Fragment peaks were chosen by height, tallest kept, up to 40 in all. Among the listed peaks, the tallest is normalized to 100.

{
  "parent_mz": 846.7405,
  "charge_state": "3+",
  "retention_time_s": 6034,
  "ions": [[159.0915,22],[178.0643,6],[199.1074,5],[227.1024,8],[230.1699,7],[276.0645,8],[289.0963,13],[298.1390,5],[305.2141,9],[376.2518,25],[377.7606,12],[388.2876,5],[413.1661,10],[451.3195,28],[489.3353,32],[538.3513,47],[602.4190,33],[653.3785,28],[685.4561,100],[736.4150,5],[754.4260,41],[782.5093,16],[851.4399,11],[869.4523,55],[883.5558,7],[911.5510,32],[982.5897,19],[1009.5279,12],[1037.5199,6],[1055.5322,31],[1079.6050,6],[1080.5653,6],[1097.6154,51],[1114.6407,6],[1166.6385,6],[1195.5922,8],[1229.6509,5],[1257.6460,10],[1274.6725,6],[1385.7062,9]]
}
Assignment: [TMTpro]-ALLT[Phospho]PEADC[Carbamidomethyl]QWDTDSK[TMTpro]
Est. probability: 99%
Molecular formula: C94[13C]14H171N22[15N]4O39PS; Monoisotopic mass: 2537.2006 Da; Precursor error: -0.4 ppm; Explained intensity: 91%; Cleavages seen: 12 of 15; Observed mass: 2537.200 Da
Ion assignments: y1 451.3195 | y2 538.3513 | y3 653.3785 | y4 754.4260 | y5 869.4523 | y6 1055.5322 | b1 376.2518 | b2 489.3353 | b3 602.4190 | b6 1009.5279 | b7 1080.5653 | b8 1195.5922 | y4-H2O 736.4150 | y5-H2O 851.4399 | y6-H2O 1037.5199 | b4-H3PO4 685.4561 | b5-H3PO4 782.5093 | b6-H3PO4 911.5510 | b7-H3PO4 982.5897 | b8-H3PO4 1097.6154 | b9-H3PO4 1257.6460 | b10-H3PO4 1385.7062 | internal PE-CO 199.1074 | internal PE 227.1024 | internal DC[Carbamidomethyl] 276.0645 | internal C[Carbamidomethyl]Q 289.0963 | internal PEA 298.1390 | internal PEAD 413.1661 | Imm-W 159.0915 | cleaved tag 305.2141

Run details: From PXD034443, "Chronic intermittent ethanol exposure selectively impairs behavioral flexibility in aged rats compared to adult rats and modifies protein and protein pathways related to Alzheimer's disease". Taxonomy: Rattus norvegicus. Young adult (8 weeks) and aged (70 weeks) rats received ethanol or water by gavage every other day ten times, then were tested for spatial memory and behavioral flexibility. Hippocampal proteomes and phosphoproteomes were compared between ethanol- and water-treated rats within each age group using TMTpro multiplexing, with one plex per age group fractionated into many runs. Proteins were digested with trypsin. Instrument: Q Exactive HF.